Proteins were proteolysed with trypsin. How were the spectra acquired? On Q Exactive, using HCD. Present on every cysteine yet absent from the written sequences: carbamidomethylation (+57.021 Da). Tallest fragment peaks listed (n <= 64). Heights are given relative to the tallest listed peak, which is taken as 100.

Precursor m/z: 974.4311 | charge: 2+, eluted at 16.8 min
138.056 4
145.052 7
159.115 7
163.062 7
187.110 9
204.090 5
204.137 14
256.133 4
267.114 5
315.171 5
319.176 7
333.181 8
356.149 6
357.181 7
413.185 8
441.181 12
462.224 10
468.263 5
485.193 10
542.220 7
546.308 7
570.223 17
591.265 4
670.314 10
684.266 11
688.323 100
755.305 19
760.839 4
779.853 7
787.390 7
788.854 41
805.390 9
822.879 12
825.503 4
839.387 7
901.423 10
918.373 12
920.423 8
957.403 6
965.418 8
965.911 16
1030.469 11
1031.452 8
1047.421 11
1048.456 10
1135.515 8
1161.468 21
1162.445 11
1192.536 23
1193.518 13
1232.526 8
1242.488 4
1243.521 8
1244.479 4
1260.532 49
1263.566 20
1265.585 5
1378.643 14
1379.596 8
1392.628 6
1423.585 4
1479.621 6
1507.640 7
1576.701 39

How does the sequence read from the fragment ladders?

The neutral mass is 1946.848 Da for the 2+ precursor at m/z 974.4311.

The y series goes from the C-terminus, and its starting value is water plus a proton (19.018):
y2 204.137: +185.119 = a gap that fits G + K (order open)
y3 333.181: +129.044 = E
y4 462.224: +129.043 = E
y5 591.265: +129.041 = E
y6 688.323: +97.058 = P
y7 787.390: +99.067 = V
y8 901.423: +114.033 = N
y9 1030.469: +129.046 = E
y? 1507.640: +477.171 = an unresolved gap
Final y -> MH+: 440.21 = an unresolved gap

b ladder, read from the N-terminal end, beginning with a proton (1.007):
b? 441.181: +440.174 = an unresolved gap
b? 570.223: +129.042 = E
b? 684.266: +114.043 = N
b? 755.305: +71.039 = A
b? 918.373: +163.068 = Y
b? 1047.421: +129.048 = E
b? 1161.468: +114.047 = N
b? 1260.532: +99.064 = V

Reading, N- to C-terminus: <gap 440.174>ENAYENVPEEE<gap 185.119> (unresolved stretches are given as masses).

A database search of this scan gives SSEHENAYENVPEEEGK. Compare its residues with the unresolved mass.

SSEH weighs 440.166, for the gap of 440.174.
GK weighs 185.116, for the gap of 185.119.
The whole peptide comes to 1946.813 Da, against 1946.848 measured.

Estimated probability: 99%
Marked peaks:
m/z 187.110: y2-NH3
m/z 204.137: y2
m/z 267.114: EH internal
m/z 315.171: y3-H2O
m/z 333.181: y3
m/z 356.149: PEE internal
m/z 413.185: a4
m/z 441.181: b4
m/z 462.224: y4
m/z 485.193: PEEE internal
m/z 542.220: PEEEG internal
m/z 570.223: b5
m/z 591.265: y5
m/z 670.314: y6-H2O
m/z 684.266: b6
m/z 688.323: y6
m/z 755.305: b7
m/z 787.390: y7
m/z 822.879: y14++
m/z 901.423: y8
m/z 918.373: b8
m/z 965.418: prec-H2O++
m/z 965.911: prec-NH3++
m/z 1030.469: y9
m/z 1047.421: b9
m/z 1161.468: b10
m/z 1232.526: a11
m/z 1243.521: b11-NH3
m/z 1260.532: b11
m/z 1378.643: y12
m/z 1507.640: y13